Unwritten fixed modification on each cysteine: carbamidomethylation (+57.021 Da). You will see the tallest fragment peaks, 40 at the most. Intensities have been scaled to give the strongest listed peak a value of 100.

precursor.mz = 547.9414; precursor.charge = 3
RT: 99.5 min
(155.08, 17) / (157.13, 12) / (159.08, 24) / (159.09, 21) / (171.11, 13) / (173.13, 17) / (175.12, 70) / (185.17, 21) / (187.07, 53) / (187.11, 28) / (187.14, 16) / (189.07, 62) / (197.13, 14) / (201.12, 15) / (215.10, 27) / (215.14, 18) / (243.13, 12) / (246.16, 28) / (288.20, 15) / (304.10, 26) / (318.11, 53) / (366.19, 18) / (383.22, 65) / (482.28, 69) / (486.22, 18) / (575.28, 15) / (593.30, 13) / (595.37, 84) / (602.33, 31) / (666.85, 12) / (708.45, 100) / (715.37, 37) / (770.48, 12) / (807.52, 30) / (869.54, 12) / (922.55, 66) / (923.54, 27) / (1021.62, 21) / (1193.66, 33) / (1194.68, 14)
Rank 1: MGEMGDVDVLLVHAR
Match confidence: 0.99
Formula: C69H116N20O22S2 | Precursor error: +0.6 ppm | Share of listed intensity explained: 69% | Cleavages seen: 12 of 14 | Source protein: ABC-type tungstate transport system, permease component (Rmet_0895, Q1LPZ5) | Residues: 82-96 | Taxon: Cupriavidus metallidurans | Precursor neutral mass: 1640.802 Da | Order not shown by the fragments: M1-G2, G5-D6
Peak assignments:
(155.08, 17) unassigned / (157.13, 12) unassigned / (159.08, 24) internal GE-CO / (159.09, 21) unassigned / (171.11, 13) unassigned / (173.13, 17) unassigned / (175.12, 70) y1 / (185.17, 21) unassigned / (187.07, 53) internal GE / (187.11, 28) internal DV-CO / (187.14, 16) unassigned / (189.07, 62) b2 / (197.13, 14) unassigned / (201.12, 15) unassigned / (215.10, 27) internal DV / (215.14, 18) unassigned / (243.13, 12) unassigned / (246.16, 28) y2 / (288.20, 15) unassigned / (304.10, 26) internal MGD / (318.11, 53) b3 / (366.19, 18) y3-NH3 / (383.22, 65) y3 / (482.28, 69) y4 / (486.22, 18) unassigned / (575.28, 15) unassigned / (593.30, 13) unassigned / (595.37, 84) y5 / (602.33, 31) unassigned / (666.85, 12) unassigned / (708.45, 100) y6 / (715.37, 37) unassigned / (770.48, 12) unassigned / (807.52, 30) y7 / (869.54, 12) unassigned / (922.55, 66) y8 / (923.54, 27) unassigned / (1021.62, 21) y9 / (1193.66, 33) y11 / (1194.68, 14) unassigned

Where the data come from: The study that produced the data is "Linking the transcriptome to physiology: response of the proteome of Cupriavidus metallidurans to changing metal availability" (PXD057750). The sample was taken from Cupriavidus metallidurans CH34. Proteolysis: trypsin. Note that the data were acquired on Orbitrap Exploris 480 with HCD fragmentation.